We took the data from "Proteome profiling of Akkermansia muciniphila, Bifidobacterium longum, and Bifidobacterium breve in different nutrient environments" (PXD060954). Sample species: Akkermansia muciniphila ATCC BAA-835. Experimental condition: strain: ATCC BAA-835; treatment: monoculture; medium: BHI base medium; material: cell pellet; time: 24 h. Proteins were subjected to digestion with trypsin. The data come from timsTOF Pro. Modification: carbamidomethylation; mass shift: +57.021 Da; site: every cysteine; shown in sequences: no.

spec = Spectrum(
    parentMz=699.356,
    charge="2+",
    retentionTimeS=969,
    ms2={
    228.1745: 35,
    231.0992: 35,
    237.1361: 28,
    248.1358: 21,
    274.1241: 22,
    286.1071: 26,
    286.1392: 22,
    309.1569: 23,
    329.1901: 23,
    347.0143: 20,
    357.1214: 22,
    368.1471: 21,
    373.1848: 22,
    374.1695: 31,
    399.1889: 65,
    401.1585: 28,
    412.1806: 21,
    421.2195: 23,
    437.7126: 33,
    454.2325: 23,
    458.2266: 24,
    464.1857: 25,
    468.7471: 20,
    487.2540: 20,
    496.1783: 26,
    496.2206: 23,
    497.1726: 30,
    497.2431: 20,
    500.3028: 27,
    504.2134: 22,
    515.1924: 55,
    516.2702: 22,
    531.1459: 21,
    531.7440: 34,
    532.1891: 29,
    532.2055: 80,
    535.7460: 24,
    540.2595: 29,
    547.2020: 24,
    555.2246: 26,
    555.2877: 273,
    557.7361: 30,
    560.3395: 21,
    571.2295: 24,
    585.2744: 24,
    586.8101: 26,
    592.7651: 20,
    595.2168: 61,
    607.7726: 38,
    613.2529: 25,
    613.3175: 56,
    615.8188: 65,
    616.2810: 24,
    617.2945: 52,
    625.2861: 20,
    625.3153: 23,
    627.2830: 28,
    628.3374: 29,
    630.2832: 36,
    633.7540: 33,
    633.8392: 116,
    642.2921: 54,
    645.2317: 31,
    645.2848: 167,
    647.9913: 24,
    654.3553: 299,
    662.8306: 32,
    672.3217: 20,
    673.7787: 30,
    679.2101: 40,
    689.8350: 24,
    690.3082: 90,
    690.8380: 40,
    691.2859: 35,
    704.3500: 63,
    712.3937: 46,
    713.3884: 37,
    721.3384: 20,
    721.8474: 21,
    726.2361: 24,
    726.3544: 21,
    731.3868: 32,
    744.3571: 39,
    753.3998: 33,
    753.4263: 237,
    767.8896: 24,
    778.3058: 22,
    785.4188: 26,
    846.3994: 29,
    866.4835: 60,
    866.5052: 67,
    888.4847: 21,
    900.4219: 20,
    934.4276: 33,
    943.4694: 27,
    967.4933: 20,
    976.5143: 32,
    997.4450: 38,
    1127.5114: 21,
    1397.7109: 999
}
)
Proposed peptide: MPDSTIVVPEPGR, almost certain
Calculated monoisotopic mass: 1396.7021 Da
Backbone bonds with an ion: 6 of 12
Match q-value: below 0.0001
Protein: Beta-lactamase domain protein (Amuc_1883, B2UN86)
Protein positions: 438-450
Measured neutral mass: 1396.697 Da
Peaks accounted for: y3 329.19 | y5 555.29 | y6 654.36 | y7 753.43 | y8 866.51 | y12 2+ 633.84 | b5 532.21 | b6 645.28 | b7 744.36 | y12-NH3 2+ 625.32 | b6-H2O 627.28 | b7-H2O 726.35 | a5 504.21 | a6 617.29 | precursor-NH3 2+ 690.84 | precursor 1397.71 | int(PDSTIV) 613.32